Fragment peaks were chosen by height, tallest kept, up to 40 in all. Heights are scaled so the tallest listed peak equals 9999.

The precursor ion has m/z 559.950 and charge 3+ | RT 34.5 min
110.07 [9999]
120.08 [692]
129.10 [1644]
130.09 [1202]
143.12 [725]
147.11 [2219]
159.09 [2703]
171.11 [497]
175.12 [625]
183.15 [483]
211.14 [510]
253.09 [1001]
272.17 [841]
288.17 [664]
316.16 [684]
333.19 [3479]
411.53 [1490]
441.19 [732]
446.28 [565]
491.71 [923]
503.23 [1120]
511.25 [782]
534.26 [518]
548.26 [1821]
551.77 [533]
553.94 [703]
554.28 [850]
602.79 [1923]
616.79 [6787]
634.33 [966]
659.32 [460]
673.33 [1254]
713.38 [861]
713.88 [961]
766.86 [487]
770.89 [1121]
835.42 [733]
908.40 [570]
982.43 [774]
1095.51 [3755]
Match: HDIRDEDTIHIWK (confident, 99%)
Formula: C74H112N22O23 | Backbone bonds with an ion: 8 of 12 | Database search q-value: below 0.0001 | Measured neutral mass: 1676.828 Da | Order taken from the database: I3-D7
Annotated peaks:
110.07	H immonium
129.10	y1-H2O
130.09	y1-NH3
147.11	y1
159.09	W immonium
253.09	b2
316.16	y2-NH3
333.19	y2
441.19	b7(2+)
446.28	y3
491.71	b8(2+)
548.26	b9(2+)
553.94	precursor-H2O(3+)
554.28	precursor-NH3(3+)
616.79	b10(2+)
673.33	b11(2+)
713.38	y11(2+)
713.88	y11(2+) iso1
770.89	y12(2+)
982.43	b8
1095.51	b9

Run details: The biological source of the sample is Mus musculus. Experimental condition: material: primary myoblasts; genotype: floxed control (Tnf flox); time: 2 days differentiation; extract: cytoplasmic protein fraction. The proteins were cleaved with trypsin. How were the spectra acquired? On Orbitrap Exploris 480, using HCD.